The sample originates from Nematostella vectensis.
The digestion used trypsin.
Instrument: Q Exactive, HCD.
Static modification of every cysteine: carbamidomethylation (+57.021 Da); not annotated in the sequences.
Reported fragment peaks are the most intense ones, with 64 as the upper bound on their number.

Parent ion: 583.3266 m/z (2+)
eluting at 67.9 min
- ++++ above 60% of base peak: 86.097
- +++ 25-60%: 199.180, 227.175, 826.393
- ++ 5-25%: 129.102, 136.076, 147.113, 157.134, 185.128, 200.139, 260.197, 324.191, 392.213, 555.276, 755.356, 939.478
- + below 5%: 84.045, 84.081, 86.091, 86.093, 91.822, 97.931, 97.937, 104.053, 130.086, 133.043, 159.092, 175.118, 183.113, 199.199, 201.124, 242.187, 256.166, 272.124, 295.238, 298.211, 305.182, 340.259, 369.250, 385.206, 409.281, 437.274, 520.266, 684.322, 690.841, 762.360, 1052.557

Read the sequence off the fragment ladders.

The precursor is at m/z 583.3266, its charge is 2+, and its neutral mass is 1164.639 Da.

y series from the C-terminal end, starting value H2O + H+ (19.018):
y1 147.113: +128.095 = K
y3 305.182: +158.069 = a gap that fits A + S, or G + T (order open)
y4 392.213: +87.031 = S
y5 555.276: +163.063 = Y
y6 684.322: +129.046 = E
y7 755.356: +71.034 = A
y8 826.393: +71.037 = A
y9 939.478: +113.085 = L/I
y10 1052.557: +113.079 = L/I
Last y ion to MH+: 113.09 = L/I

b series, reading in from the N-terminus, initial value a proton (1.007):
b2 227.175: +226.168 = a mass that would fit L/I + L/I
b3 340.259: +113.084 = L/I

Putting the steps together: LLLAAEYS[158.069 Da]K. This is not a full sequence. Mass does not tell L from I, so L stands for either.

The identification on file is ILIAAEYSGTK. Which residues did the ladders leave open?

158.069: GT, 158.069 by calculation
Its calculated mass is 1164.639 Da, and the precursor gives 1164.639.

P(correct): 99%
Explained peaks:
imm E-H2O: 84.045
imm K-NH3: 84.081
imm L/I: 86.097
y(1)-H2O: 129.102
y(1)-NH3: 130.086
imm Y: 136.076
y(1): 147.113
internal-IA-CO: 157.134
internal-IA: 185.128
a(2): 199.180
b(2): 227.175
internal-IAA: 256.166
internal-AAE: 272.124
internal-LIA: 298.211
y(3): 305.182
b(3): 340.259
internal-LIAA: 369.250
internal-IAAE: 385.206
y(4): 392.213
y(5): 555.276
y(6): 684.322
y(7): 755.356
y(8): 826.393
y(9): 939.478
y(10): 1052.557